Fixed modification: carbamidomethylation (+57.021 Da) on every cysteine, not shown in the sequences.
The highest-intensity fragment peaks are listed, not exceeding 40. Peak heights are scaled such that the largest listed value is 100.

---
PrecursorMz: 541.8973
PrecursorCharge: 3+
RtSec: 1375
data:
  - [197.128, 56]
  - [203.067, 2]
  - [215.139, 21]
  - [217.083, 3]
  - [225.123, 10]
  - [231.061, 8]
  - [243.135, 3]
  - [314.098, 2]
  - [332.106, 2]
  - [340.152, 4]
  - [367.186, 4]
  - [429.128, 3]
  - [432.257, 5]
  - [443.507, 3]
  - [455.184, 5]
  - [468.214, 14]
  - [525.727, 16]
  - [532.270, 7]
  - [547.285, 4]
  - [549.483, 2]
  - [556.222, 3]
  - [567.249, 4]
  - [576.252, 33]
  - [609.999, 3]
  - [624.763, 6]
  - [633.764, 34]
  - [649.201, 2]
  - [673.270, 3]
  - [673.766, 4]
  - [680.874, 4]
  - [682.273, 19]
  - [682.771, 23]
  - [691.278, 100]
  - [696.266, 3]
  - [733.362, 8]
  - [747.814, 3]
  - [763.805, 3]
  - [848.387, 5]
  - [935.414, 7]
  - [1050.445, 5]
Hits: {"EIDDTDSDWDREK": "very strong"}
Modified residues: none; Calculated monoisotopic mass: 1622.6696 Da; Explained intensity: 79%; Bond coverage: 10 of 12; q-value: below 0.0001; Taxon: Ferrimicrobium acidiphilum; Measured neutral mass: 1622.670 Da; Residues whose order the peaks leave open: R11-K13
Annotated peaks: 432.26 -> y3, 547.29 -> y4, 733.36 -> y5, 367.19 -> y5(2+), 848.39 -> y6, 935.41 -> y7, 468.21 -> y7(2+), 1050.45 -> y8, 525.73 -> y8(2+), 576.25 -> y9(2+), 633.76 -> y10(2+), 691.28 -> y11(2+), 747.81 -> y12(2+), 243.14 -> b2, 567.25 -> y9-18(2+), 624.76 -> y10-18(2+), 682.27 -> y11-18(2+), 682.77 -> y11-17(2+), 225.12 -> b2-18, 340.15 -> b3-18, 455.18 -> b4-18, 556.22 -> b5-18, 215.14 -> a2, 203.07 -> DS internal, 217.08 -> DT internal, 231.06 -> DD internal, 314.10 -> DDT-18 internal, 332.11 -> DDT internal

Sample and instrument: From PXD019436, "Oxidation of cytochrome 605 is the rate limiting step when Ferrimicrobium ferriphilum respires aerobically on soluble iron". The sample comes from Ferrimicrobium acidiphilum DSM 19497. Sample conditions: strain: DSM 19497; material: cells. The peptides come from proteins digested with trypsin. Spectra were acquired by HCD fragmentation; the instrument was Orbitrap Fusion.